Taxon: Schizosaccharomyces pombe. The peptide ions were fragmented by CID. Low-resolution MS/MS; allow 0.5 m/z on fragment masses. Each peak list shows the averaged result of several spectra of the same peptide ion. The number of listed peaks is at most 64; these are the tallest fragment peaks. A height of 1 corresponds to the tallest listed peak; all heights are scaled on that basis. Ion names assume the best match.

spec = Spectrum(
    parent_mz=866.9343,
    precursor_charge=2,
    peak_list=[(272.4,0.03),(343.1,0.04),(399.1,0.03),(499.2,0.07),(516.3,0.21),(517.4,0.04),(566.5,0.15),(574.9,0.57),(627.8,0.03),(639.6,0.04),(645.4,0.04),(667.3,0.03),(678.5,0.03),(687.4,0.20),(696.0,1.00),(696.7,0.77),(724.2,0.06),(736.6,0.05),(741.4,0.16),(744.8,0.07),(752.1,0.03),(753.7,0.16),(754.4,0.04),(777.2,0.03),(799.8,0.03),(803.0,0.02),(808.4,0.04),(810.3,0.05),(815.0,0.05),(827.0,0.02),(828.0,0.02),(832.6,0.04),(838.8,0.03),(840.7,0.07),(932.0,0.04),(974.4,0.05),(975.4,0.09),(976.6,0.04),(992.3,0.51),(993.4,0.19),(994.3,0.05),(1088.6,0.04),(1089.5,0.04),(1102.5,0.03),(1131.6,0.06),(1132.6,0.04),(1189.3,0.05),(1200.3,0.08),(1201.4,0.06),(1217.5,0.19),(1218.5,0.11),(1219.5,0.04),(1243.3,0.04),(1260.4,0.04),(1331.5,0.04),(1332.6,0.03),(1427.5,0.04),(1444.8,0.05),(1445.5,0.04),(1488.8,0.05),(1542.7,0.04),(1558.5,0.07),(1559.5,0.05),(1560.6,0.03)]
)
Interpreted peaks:
y4: 516.3
y5 +E: 645.4
y6 +Y: 808.4
y8 +PS: 992.3
y9++ +R: 574.9
y11++ +IE: 696.0
y12++ +D: 753.7
b3 +NLD: 343.1
b6 +IER: 741.4
b9 +PSY: 1088.6
b10 +E: 1217.5
b11 +N: 1331.5
b12 +L: 1444.8
y4-NH3: 499.2
y8-H2O: 974.4
y8-NH3: 975.4
y9-NH3: 1131.6
y12-NH3: 1488.8
b6-NH3: 724.2
y4 M+1: 517.4
y8-NH3 M+1: 976.6
y8 M+1: 993.4
y9-NH3 M+1: 1132.6
b10 M+1: 1218.5
b11 M+1: 1332.6
Top candidate: NLDIERPSYENLNR
Estimated probability: 99%
Other contenders: n/a
Monoisotopic mass: 1731.8540 Da | Protein match: Tubulin alpha-2 chain (tub1, P04689) | Location: 216-229 | Protein's organism: Schizosaccharomyces pombe